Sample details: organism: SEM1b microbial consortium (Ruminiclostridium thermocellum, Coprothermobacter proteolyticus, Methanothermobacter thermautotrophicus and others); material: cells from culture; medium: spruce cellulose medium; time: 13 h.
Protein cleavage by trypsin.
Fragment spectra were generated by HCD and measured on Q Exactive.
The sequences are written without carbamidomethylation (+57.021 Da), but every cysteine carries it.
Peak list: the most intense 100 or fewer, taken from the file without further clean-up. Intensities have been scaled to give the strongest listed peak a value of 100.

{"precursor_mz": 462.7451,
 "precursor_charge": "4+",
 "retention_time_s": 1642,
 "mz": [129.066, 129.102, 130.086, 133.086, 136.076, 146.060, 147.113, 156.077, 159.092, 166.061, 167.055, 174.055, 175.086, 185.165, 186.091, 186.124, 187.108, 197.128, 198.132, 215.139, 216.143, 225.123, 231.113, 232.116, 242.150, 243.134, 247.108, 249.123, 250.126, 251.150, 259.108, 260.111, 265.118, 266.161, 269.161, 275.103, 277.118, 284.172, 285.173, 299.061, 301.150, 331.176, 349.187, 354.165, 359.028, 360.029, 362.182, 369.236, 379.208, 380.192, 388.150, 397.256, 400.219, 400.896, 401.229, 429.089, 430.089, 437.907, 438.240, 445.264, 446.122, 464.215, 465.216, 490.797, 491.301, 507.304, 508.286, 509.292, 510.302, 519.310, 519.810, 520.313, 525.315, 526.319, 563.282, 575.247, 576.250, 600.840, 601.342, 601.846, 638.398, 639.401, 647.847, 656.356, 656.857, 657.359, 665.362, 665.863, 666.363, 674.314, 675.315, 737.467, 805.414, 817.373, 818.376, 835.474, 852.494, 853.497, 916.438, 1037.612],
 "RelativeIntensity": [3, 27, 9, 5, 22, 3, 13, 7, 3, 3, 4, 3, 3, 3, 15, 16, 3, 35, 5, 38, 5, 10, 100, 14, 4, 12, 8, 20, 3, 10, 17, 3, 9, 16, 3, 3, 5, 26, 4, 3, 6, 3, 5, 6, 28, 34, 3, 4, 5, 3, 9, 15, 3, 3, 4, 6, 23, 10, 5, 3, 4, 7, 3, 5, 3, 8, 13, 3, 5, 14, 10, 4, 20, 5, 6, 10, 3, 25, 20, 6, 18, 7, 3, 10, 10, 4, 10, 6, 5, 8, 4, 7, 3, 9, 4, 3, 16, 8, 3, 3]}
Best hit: EFELEYGKDVLQIHK - 99%
Mods: none | Chemical formula: C85H130N20O26 | Share of listed intensity explained: 48% | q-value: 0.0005 | Protein's organism: Coprothermobacter proteolyticus | Measured neutral mass: 1846.951 Da | Residues whose order the peaks leave open: E1-F2, E3-L4
Fragment ions: y1 +K = 147.113 | y2 +H = 284.172 | y3 +I = 397.256 | y4 +Q = 525.315 | y5 +L = 638.398 | y6 +V = 737.467 | y6++ = 369.236 | y7 +D = 852.494 | y8++ +K = 490.797 | y9 +G = 1037.612 | y9++ = 519.310 | y10++ +Y = 600.840 | y10+++ = 400.896 | y11++ +E = 665.362 | b2 +EF = 277.118 | y1-H2O = 129.102 | y1-NH3 = 130.086 | y2-H2O = 266.161 | y4-H2O = 507.304 | y4-NH3 = 508.286 | y7-NH3 = 835.474 | y9-H2O++ = 510.302 | y11-H2O++ = 656.356 | b2-H2O = 259.108 | b3-H2O = 388.150 | a2 = 249.123 | int GKD = 301.150 | int YGK = 349.187 | int QIH = 379.208 | int GKDV = 400.219 | int YGKD = 464.215 | imm Y = 136.076 | a2 13C = 250.126 | b2-H2O 13C = 260.111 | y2 13C = 285.173 | y10+++ 13C = 401.229 | int YGKD 13C = 465.216 | y8++ 13C = 491.301 | y4-NH3 13C = 509.292 | y9++ 13C = 519.810 | y9++ 13C2 = 520.313 | y4 13C = 526.319 | y10++ 13C = 601.342 | y10++ 13C2 = 601.846 | y5 13C = 639.401 | y11-H2O++ 13C = 656.857 | y11-H2O++ 13C2 = 657.359 | y11++ 13C = 665.863 | y11++ 13C2 = 666.363 | y7 13C = 853.497